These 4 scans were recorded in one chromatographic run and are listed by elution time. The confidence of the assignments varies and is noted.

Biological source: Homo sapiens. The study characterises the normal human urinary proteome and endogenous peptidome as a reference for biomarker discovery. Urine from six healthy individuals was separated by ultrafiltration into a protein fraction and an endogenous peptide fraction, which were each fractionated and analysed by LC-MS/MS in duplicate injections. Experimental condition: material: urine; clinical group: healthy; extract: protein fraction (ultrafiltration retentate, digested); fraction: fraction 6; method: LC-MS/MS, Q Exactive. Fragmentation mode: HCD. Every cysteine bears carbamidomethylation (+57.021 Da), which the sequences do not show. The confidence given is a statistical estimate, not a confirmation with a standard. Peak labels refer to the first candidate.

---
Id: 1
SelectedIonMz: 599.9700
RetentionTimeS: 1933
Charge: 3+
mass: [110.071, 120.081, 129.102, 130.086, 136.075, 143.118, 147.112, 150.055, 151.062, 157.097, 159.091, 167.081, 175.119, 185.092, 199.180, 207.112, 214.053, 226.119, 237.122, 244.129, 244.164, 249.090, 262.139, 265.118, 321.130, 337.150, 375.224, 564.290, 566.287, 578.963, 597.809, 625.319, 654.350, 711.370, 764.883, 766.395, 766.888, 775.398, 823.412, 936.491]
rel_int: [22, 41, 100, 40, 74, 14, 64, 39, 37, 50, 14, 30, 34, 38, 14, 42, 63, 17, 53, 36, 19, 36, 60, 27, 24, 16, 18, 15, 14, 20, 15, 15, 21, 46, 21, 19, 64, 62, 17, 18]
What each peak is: 129.102 y1-H2O; 136.075 Y immonium; 147.112 y1; 766.888 y13-NH3++; 775.398 y13++; 262.139 y2; 711.370 y12++; 130.086 y1-NH3; 185.092 b2-CH4SO; 249.090 b2; 244.129 y2-H2O; 654.350 y11++; 766.395 y13-H2O++; 375.224 y3; 597.809 y10++; 625.319 y5
Potential peptides: {"TM[Oxidation]QNLNDRLASYLDK": 0.90}
Modifications: oxidation on M2 | Observed mass: 1796.888 Da | Order not fixed by the main ion series: T1-M2, N6-A10, S11-Y12

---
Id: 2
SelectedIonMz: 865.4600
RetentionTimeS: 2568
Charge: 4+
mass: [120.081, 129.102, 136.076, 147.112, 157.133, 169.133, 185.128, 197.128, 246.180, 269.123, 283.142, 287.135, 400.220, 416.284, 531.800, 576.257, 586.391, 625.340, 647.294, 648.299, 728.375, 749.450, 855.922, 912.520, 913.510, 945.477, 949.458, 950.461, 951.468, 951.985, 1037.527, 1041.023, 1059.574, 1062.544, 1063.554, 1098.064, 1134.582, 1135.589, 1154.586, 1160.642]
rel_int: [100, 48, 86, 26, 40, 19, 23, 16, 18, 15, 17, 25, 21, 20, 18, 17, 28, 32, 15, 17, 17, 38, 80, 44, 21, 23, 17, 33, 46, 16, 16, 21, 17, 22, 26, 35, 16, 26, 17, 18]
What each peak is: 120.081 F immonium; 136.076 Y immonium; 129.102 y1-H2O; 951.468 y17++; 912.520 y8; 157.133 a2; 749.450 y7; 586.391 y6; 147.112 y1; 185.128 b2; 416.284 y4; 169.133 internal PV-CO; 1160.642 y10; 246.180 y2; 1059.574 y9; 197.128 internal PV
Potential peptides: {"LAPNNLKPVVAEFYGSKEDPQTFYYAVAVVK isolated at M+1": 0.70, "LAPN[Deamidated]NLKPVVAEFYGSKEDPQTFYYAVAVVK": 0.10, "LAPNN[Deamidated]LKPVVAEFYGSKEDPQTFYYAVAVVK": 0.10}
Observed mass: 3457.811 Da (M+1 peak)

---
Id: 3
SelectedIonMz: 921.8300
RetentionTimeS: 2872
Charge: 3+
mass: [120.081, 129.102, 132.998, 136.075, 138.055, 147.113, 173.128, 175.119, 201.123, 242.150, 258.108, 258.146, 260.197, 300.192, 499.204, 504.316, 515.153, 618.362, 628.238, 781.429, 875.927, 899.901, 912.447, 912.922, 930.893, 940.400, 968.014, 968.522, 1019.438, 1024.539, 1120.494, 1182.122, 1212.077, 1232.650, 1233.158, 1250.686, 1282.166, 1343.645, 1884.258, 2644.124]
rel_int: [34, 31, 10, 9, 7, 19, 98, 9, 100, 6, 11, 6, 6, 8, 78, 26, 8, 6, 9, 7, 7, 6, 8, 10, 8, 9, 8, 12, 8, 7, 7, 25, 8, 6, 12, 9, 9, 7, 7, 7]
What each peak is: 201.123 b2; 173.128 a2; 120.081 F immonium; 129.102 y1-H2O; 504.316 y4; 1182.122 y19++; 147.113 y1; 968.522 y15++; 1233.158 y20++ isotope; 258.108 internal EQ; 136.075 Y immonium; 1250.686 y10; 1282.166 y21++; 300.192 b3; 781.429 y6; 242.150 internal QI; 1232.650 y20++; 618.362 y5; 260.197 y2; 258.146 internal Q[Deamidated]K
Potential peptides: {"TVVTGEQIWEIQ[Deamidated]KDQLLYNPFLK": 0.65, "TVVTGEQ[Deamidated]IWEIQKDQLLYNPFLK": 0.15, "TVVTGEQIWEIQKDQ[Deamidated]LLYNPFLK": 0.05}
Observed mass: 2762.468 Da

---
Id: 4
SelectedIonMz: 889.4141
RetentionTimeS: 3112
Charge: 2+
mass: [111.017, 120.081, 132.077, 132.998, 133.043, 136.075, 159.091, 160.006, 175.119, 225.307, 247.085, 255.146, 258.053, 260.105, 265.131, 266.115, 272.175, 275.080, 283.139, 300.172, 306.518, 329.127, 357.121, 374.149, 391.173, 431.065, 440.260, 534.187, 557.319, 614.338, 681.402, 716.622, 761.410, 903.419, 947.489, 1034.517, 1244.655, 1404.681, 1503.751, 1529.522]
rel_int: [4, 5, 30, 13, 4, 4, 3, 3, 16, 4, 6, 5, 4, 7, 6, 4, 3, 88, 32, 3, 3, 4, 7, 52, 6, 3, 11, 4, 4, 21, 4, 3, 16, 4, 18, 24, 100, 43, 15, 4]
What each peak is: 1244.655 y10; 275.080 b2; 374.149 b3; 1404.681 y11; 1034.517 y8; 614.338 y5; 947.489 y7; 761.410 y6; 175.119 y1; 1503.751 y12; 357.121 b3-NH3; 260.105 internal CV; 391.173 internal WFG; 247.085 a2; 120.081 F immonium; 133.043 C(cam) immonium; 258.053 b2-NH3; 557.319 y4; 159.091 W immonium
Potential peptides: {"NCVCPLSWFGPWVR": 0.90}
Modifications: only the fixed ones | Observed mass: 1776.814 Da | Order not fixed by the main ion series: N1-C2, P5-L6, P11-V13